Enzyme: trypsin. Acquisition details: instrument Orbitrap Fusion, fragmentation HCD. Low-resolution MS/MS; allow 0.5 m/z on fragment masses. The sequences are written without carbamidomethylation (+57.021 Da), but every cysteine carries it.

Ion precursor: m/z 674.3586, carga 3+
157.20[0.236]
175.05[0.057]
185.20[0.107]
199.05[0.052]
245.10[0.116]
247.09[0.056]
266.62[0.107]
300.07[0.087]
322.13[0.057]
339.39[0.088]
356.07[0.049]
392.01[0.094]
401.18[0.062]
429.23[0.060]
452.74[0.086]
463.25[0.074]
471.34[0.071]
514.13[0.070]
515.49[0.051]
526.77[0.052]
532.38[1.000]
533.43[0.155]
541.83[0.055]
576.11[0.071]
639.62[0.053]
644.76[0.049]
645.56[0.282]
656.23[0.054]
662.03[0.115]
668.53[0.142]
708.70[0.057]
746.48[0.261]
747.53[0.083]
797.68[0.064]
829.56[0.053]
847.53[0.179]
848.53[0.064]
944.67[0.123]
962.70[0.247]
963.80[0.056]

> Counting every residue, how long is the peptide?
Peptide length = 18 residues.

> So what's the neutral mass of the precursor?
With 1.00728 as the proton mass, (m/z − 1.00728) × 3 = 2020.054 Da.

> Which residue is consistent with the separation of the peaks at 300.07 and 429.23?
Spacing 129.16 -> glutamate (E), residue mass 129.04.

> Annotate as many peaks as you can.
532.38 is y(4), 645.56 is y(5), 746.48 is y(6), 962.70 is y(8), 157.20 is a(2) or y(1)-H2O, 847.53 is y(7), 533.43 is y(4) isotope, 668.53 is prec-H2O+++, 944.67 is y(8)-H2O, 266.62 is y(4)++, 185.20 is b(2), 300.07 is b(3), 747.53 is y(6) isotope, 576.11 is b(5), 848.53 is y(7) isotope, 429.23 is b(4), 175.05 is y(1), 322.13 is y(2), 963.80 is y(8) isotope, 829.56 is y(7)-H2O

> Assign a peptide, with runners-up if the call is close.
ALDEFVVDGIDTTLPLFR
Chance of being right: 0.99
Lower-ranked matches: none in contention

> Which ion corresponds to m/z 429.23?
m/z 429.23 is b(4): the first 4 residues (ALDE), charge 1+.

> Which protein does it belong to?
Biotin carboxylase (accC, A0A1S1P342), residues 404 to 421.

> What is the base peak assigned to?
The peak at m/z 532.38 is assigned to y(4), which represents the last 4 residues (PLFR), charge 1+.

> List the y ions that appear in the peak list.
y1, y2, y4, y5, y6, y7 and y8.